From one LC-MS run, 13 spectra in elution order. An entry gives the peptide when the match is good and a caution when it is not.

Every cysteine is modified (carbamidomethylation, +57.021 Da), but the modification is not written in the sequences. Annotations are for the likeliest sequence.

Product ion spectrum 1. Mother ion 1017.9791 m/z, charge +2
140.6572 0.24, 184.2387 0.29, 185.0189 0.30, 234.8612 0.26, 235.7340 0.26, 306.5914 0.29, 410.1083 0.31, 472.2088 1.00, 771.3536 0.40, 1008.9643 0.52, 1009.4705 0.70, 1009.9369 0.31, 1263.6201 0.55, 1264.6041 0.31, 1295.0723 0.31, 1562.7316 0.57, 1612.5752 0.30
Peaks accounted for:
y3+ 472.2088
y6+ 771.3536
parent-NH3++ 1008.9643
parent-NH3++ 13C 1009.4705
b11+ 1263.6201
b14+ 1562.7316
Potential peptides:
* NQTDRYSLAVDAIDHCR as its M+1 isotope (prob. 0.60)

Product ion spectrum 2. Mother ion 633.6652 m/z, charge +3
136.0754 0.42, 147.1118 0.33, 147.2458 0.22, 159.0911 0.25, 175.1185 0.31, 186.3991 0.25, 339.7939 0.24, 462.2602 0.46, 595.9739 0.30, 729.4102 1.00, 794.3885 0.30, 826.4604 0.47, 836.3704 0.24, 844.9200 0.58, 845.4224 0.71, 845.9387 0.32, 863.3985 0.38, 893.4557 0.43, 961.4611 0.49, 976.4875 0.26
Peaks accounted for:
y1+ 147.1118
y3-H2O++ 159.0911
y9++ 462.2602
y7+ 729.4102
y8+ 826.4604
y16++ 844.9200
y16++ 13C 845.4224
y17++ 893.4557
Potential peptides:
* LPTASQIENPPPPLSSTK plus a sodium ion in place of a proton (+21.982 Da), site not determined (prob. 0.40)

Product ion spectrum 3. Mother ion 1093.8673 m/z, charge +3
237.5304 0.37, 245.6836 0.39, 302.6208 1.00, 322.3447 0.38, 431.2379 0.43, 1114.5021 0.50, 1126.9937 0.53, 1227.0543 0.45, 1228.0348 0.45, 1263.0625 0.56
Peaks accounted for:
y9+ 1114.5021
y20++ 1126.9937
y22++ 1227.0543
Potential peptides:
* VLLEEGLATVHAYSAEQSGHATEYFAAEQR as its M+2 isotope (prob. 0.60)

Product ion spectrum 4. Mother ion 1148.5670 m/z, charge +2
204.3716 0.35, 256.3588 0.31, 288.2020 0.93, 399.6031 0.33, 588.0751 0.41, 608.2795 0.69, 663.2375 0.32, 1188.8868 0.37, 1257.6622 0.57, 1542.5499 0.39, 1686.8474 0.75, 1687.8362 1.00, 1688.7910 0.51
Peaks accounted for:
y2+ 288.2020
b5+ 608.2795
y10+ 1257.6622
y14+ 1686.8474
Potential peptides:
* HVDQQPGQFPEDWLITDIR as its M+2 isotope (prob. 0.60)

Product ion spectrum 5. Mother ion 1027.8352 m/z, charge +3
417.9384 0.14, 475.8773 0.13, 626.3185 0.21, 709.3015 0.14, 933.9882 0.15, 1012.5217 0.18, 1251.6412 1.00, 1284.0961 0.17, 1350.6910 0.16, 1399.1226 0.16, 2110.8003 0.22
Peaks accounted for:
y12++ 626.3185
y12+ 1251.6412
y13+ 1350.6910
Potential peptides:
* AGTVWVNSYNM[Oxidation]LSYQVPFGGFKESGIGR as its M+1 isotope (prob. 0.30)
* AGTVWVN[Deamidated]SYNM[Oxidation]LSYQVPFGGFKESGIGR (prob. 0.10)
* AGTVWVNSYN[Deamidated]M[Oxidation]LSYQVPFGGFKESGIGR (prob. 0.10)
* AGTVW[Oxidation]VNSYNMLSYQVPFGGFKESGIGR as its M+1 isotope (prob. 0.05)

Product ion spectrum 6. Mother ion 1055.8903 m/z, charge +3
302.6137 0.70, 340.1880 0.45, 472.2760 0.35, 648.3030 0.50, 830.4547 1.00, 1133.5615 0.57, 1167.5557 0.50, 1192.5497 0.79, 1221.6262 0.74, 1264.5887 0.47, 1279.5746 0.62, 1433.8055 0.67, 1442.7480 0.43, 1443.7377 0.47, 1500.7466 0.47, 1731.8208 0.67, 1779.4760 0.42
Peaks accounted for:
internal PEL 340.1880
y6+ 648.3030
b15++ 830.4547
y12+ 1192.5497
y13+ 1279.5746
b13+ 1433.8055
y17+ 1731.8208
Potential peptides:
* LSEAVLEKIHDVVPELLSGSADLTGSNNTR as its M+1 isotope (prob. 0.60)

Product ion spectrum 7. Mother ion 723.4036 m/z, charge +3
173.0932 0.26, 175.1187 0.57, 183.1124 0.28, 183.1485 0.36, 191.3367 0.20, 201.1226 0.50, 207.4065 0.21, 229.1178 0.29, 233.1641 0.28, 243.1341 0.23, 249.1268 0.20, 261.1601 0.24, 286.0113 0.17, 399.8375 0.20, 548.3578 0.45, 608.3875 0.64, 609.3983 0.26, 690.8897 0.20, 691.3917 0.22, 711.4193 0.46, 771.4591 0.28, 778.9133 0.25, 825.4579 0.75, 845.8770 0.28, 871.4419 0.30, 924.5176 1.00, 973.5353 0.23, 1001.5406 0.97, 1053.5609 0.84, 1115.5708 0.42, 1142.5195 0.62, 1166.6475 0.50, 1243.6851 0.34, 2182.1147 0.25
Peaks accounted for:
y1+ 175.1187
internal EV-CO 201.1226
internal EV 229.1178
internal FL-CO 233.1641
internal EL 243.1341
internal FL 261.1601
y4+ 548.3578
b6+ 608.3875
y5+ 711.4193
b7+ 771.4591
y6+ 825.4579
y7+ 924.5176
b9+ 1001.5406
y8+ 1053.5609
y9+ 1166.6475
b11+ 1243.6851
Potential peptides:
* GRLPAIYTELEVNYFLLR as its M+1 isotope (prob. 0.99)
Protein's organism: Aspergillus brasiliensis

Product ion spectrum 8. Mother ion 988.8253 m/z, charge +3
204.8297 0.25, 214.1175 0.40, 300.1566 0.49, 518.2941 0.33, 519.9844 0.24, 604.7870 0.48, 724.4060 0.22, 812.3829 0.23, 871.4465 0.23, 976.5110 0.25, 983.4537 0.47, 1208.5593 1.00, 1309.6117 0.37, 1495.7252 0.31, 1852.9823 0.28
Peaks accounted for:
b3+ 300.1566
y5+ 518.2941
y11++ 604.7870
y7+ 812.3829
y9+ 983.4537
y11+ 1208.5593
y12+ 1309.6117
y13+ 1495.7252
Potential peptides:
* GIEIINGVVLSDEEWTPQNGYMTAAQK as its M+1 isotope (prob. 0.80)
* GIEIIN[Deamidated]GVVLSDEEWTPQNGYMTAAQK (prob. 0.10)
Deamidation and a 13C precursor both add about 1 Da.
Protein's organism: Aspergillus brasiliensis

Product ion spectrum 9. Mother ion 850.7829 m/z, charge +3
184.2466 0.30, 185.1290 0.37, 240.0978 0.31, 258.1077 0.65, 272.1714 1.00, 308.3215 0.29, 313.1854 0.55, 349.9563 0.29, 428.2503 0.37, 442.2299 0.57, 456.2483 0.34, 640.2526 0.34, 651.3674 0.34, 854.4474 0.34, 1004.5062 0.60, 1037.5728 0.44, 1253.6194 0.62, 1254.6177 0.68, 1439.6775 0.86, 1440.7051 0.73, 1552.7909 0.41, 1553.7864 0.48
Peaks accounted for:
b2+ 185.1290
internal QE-H2O 240.0978
internal QE 258.1077
y2+ 272.1714
b3+ 313.1854
b4+ 442.2299
internal PTSGL 456.2483
y5+ 651.3674
y17++ 1004.5062
y8+ 1037.5728
y10+ 1253.6194
y10+ 13C 1254.6177
y12+ 1552.7909
y12+ 13C 1553.7864
Potential peptides:
* ALQEVPTSGLLWSESIWHLEPR as its M+2 isotope (prob. 0.90)
Protein's organism: Aspergillus brasiliensis

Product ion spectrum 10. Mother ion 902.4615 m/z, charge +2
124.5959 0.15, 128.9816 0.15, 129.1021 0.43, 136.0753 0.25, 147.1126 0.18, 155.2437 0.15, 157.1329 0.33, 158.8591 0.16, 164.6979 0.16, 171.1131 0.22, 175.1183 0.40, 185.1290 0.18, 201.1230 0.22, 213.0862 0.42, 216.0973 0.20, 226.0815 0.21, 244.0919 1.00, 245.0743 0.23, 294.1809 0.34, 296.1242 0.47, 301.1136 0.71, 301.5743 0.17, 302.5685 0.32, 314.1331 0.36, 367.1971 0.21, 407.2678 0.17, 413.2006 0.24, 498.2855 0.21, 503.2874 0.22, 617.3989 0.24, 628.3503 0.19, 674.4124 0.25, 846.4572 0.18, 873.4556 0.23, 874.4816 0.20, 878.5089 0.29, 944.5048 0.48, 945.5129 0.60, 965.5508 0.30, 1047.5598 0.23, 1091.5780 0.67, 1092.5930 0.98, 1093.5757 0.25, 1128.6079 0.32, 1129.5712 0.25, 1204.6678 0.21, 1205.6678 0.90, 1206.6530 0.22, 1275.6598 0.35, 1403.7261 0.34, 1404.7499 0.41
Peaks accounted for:
y1-H2O+ 129.1021
imm. Y 136.0753
y1+ 147.1126
a2+ 216.0973
b2-H2O+ 226.0815
b2+ 244.0919
y2+ 294.1809
b3+ 301.1136
y3+ 407.2678
y5+ 617.3989
y6+ 674.4124
y8+ 878.5089
y9+ 965.5508
y10+ 1128.6079
y11+ 1275.6598
y13+ 1403.7261
Potential peptides:
* NEGVGAFYSGFGPILFK as its M+1 isotope (prob. 0.99)
Protein's organism: Aspergillus brasiliensis

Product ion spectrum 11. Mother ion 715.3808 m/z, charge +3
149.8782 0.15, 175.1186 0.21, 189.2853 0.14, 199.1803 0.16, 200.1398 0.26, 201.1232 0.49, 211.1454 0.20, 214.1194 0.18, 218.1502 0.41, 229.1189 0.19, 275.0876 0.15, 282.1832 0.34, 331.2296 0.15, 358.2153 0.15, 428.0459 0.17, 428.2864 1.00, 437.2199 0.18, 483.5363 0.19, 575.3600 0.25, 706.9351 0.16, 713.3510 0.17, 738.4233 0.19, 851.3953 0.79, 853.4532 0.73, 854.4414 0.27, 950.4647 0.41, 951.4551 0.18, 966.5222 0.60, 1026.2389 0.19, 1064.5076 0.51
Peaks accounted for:
y2-H2O+ 200.1398
y2-NH3+ 201.1232
internal PI 211.1454
internal VN 214.1194
y2+ 218.1502
internal LD 229.1189
y3+ 331.2296
y4+ 428.2864
y5+ 575.3600
y6+ 738.4233
b7+ 851.3953
y7+ 853.4532
b8+ 950.4647
y8+ 966.5222
b9+ 1064.5076
Potential peptides:
* WIHEEGVVNILDYFPIAK as its M+1 isotope (prob. 0.99)
Protein's organism: Aspergillus brasiliensis

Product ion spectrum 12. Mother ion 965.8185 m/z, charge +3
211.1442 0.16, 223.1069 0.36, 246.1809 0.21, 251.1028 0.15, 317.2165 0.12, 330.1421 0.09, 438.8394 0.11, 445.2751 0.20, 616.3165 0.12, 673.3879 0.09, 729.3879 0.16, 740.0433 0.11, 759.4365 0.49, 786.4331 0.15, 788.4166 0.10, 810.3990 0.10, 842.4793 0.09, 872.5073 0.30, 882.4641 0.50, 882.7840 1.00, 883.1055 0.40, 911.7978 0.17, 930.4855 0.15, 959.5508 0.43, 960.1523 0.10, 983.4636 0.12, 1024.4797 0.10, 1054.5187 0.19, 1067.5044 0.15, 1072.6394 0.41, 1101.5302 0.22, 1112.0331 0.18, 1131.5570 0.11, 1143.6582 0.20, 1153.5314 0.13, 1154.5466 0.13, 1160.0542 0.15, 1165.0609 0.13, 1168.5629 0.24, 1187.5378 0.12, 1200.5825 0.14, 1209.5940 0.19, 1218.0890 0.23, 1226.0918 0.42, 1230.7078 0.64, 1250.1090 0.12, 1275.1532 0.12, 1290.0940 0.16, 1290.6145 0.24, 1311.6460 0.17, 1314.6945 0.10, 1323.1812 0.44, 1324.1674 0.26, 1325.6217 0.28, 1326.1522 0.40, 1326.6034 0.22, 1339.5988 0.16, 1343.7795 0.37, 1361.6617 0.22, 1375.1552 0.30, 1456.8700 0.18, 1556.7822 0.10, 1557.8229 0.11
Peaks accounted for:
a2+ 223.1069
y2+ 246.1809
b2+ 251.1028
y3+ 317.2165
b3-H2O+ 330.1421
y4+ 445.2751
y6+ 673.3879
y7+ 788.4166
b8+ 930.4855
parent-NH3+++ 960.1523
y16++ 983.4636
y9+ 1024.4797
b17++ 1054.5187
b18++ 1112.0331
y10+ 1153.5314
b19-NH3++ 1160.0542
b19++ 1168.5629
y20-NH3++ 1209.5940
y20++ 1218.0890
b20++ 1226.0918
b21++ 1290.0940
y22++ 1323.1812
b22++ 1325.6217
y11+ 1339.5988
b23++ 1375.1552
Potential peptides:
* YSPIVQELRDELLWEVDDLDQAVK + a sodium ion in place of a proton (+21.982 Da) (site open) (prob. 0.90)
Protein's organism: Aspergillus brasiliensis

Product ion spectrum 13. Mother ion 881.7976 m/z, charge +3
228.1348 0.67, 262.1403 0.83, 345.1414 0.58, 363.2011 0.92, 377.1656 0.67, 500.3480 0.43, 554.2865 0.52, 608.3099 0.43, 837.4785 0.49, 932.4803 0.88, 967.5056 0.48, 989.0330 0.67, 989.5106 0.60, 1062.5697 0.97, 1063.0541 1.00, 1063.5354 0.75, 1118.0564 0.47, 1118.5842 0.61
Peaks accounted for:
b3+ 228.1348
y2+ 262.1403
y3+ 377.1656
y17++ 989.0330
y18++ 1062.5697
Potential peptides:
* LGGYQFLTDLTLLDRLEAFVDDK as its M+1 isotope (prob. 0.90)
Protein's organism: Aspergillus brasiliensis

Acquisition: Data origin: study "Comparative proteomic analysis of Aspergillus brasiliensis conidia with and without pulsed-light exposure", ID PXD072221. Organism of origin: Aspergillus brasiliensis CBS 101740. Sample details: strain: CBS 101740; material: conidia; treatment: untreated control; dose: 0 J/cm2. Protein cleavage by trypsin. Mass spectrometer: Q Exactive HF.